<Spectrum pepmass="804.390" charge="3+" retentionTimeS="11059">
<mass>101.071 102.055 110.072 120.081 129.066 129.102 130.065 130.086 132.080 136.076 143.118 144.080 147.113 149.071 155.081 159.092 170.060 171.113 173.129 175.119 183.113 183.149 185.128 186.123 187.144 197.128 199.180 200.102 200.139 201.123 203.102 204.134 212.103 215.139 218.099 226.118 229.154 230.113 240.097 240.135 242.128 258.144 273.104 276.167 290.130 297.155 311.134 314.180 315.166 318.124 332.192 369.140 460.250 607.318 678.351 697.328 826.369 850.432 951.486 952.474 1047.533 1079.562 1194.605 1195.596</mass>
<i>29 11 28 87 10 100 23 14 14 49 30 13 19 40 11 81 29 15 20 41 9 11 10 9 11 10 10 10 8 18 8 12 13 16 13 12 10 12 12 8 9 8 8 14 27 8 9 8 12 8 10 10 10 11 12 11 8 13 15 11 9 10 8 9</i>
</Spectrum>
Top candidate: WMEEQAQ[+0.9840]SLIDKTTAAFQQGK
How sure: low
Alternatives: WMEEQ[+0.9840]AQSLIDKTTAAFQQGK (low)
Source protein: U1 small nuclear ribonucleoprotein C (SNRPC, P09234) | Protein positions: 41-61 | Taxon: Homo sapiens | Precursor neutral mass: 2410.148 Da
Fragment matches (first sequence):
ion	m/z
y1-H2O+	129.102
immonium F	120.081
immonium W	159.092
immonium Q	101.071
a2+	290.130
y1+	147.113
y9+	951.486
y1-NH3+	130.086
y8+	850.432
y3-NH3+	315.166
y6+	678.351
y2+	204.134
immonium E	102.055
y5+	607.318
y4+	460.250
y3+	332.192
y2-H2O+	186.123
y11+	1194.605
b2+	318.124
y3-H2O+	314.180

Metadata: Derived from Homo sapiens. Sample details: material: peripheral blood mononuclear cells; treatment: inflammatory stimulation; extract: nuclear proteins; method: Q Exactive LC-MS/MS. Cleavage enzyme: trypsin. The technique used to fragment the peptides was HCD.